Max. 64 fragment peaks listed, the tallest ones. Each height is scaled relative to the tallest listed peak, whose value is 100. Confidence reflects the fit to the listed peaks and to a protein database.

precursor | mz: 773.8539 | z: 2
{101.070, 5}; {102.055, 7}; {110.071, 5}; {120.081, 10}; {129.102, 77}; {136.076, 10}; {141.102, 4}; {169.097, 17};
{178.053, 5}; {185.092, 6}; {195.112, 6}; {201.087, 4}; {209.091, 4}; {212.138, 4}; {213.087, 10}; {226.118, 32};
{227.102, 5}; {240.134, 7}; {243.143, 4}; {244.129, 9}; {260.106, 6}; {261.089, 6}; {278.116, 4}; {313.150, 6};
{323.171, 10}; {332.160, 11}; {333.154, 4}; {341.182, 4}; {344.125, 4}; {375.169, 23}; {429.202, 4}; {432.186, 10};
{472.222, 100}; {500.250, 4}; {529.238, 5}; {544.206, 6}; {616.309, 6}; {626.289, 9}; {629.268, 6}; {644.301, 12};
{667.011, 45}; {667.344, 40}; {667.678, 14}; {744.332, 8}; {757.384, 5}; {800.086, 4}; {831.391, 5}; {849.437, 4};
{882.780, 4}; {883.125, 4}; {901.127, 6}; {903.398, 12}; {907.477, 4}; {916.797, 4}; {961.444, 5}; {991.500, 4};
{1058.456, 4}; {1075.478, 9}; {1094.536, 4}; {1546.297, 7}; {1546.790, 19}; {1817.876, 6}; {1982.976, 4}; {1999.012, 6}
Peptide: PAYPAGSPGYNPPQM (prob. 0.99)
Mods: none | Theoretical neutral mass: 1545.6922 Da | Bonds covered: 8 of 14 | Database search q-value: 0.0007 | Species: Mus musculus
Assignments: Imm-Q = 101.070; Imm-Y = 136.076; a2 = 141.102; b2 = 169.097; int. PAG = 226.118; y2-H2O = 260.106; y2-NH3 = 261.089; y2 = 278.116; int. PAGS = 313.150; int. PPQ = 323.171; b3 = 332.160; y3 = 375.169; int. PGYN = 432.186; y4 = 472.222; b5 = 500.250; int. PGYNP = 529.238; a7 = 616.309; b7-H2O = 626.289; b7 = 644.301; y8 = 903.398; b10 = 961.444; b11-NH3 = 1058.456; b11 = 1075.478

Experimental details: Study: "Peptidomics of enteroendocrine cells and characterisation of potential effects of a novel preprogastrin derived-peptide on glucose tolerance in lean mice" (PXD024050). The sample comes from Mus musculus. No protease was added before measurement. MS/MS acquired on Q Exactive.